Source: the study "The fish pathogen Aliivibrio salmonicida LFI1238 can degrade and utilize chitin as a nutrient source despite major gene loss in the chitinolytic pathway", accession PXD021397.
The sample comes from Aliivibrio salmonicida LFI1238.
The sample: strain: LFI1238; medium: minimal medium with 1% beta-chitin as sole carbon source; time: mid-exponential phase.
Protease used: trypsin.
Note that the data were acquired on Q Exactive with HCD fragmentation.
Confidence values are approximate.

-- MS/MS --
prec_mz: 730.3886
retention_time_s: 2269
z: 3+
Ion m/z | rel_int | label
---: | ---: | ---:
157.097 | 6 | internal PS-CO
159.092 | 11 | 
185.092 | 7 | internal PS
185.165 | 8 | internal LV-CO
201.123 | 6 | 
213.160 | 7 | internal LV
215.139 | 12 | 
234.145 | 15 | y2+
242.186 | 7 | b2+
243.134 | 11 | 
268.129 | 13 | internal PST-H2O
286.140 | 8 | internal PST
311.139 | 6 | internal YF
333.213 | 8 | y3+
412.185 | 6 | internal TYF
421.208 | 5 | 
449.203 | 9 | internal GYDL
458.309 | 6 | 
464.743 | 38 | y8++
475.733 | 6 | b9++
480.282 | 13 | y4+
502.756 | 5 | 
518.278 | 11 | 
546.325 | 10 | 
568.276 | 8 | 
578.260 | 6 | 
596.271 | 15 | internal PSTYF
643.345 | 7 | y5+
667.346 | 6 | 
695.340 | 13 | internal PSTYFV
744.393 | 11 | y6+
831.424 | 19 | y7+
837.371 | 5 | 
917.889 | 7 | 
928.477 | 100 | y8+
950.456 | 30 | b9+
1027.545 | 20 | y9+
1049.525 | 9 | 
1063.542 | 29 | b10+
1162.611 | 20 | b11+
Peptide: LKTQGSGYDLVVPSTYFVSK, very strong
Theoretical neutral mass: 2188.1416 Da
Mass error: +1.1 ppm
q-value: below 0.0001
Protein match: Putrescine-binding periplasmic protein (potD, B6ELV1)
Location: 69-88
Measured neutral mass: 2188.144 Da